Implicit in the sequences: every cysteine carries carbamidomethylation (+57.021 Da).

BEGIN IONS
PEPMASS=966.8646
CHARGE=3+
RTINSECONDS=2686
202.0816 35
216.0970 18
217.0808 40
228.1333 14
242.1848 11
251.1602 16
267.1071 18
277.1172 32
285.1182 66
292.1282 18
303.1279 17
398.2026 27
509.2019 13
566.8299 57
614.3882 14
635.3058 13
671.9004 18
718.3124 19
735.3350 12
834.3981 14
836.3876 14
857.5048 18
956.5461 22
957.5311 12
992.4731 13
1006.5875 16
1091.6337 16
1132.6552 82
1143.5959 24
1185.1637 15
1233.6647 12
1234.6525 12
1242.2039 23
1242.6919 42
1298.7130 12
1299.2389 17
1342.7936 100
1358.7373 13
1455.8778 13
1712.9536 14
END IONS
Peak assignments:
  202.08 b2
  216.10 NT internal
  228.13 LN internal
  285.12 b3-H2O
  303.13 b3
  398.20 b4-H2O
  566.83 y11 2+
  614.39 y6
  671.90 y13 2+
  956.55 y19 2+
  1132.66 y11
  1185.16 y24 2+
  1233.66 y25-NH3 2+
  1242.20 y25 2+
  1298.71 y26 2+
  1342.79 y13
  1455.88 y14
  1712.95 y17
Top candidate: NSTLNTSGLVAQGEALPIPGAHRPGLVTK
ID confidence: fairly high, 90%
Modifications: none | Theoretical neutral mass: 2897.5723 Da | Bonds covered: 10 of 28 | Precursor neutral mass: 2897.572 Da | Specificity: one end was not made by the enzyme

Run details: The sample: material: liver. Digestion enzyme: trypsin. Frag. method: HCD.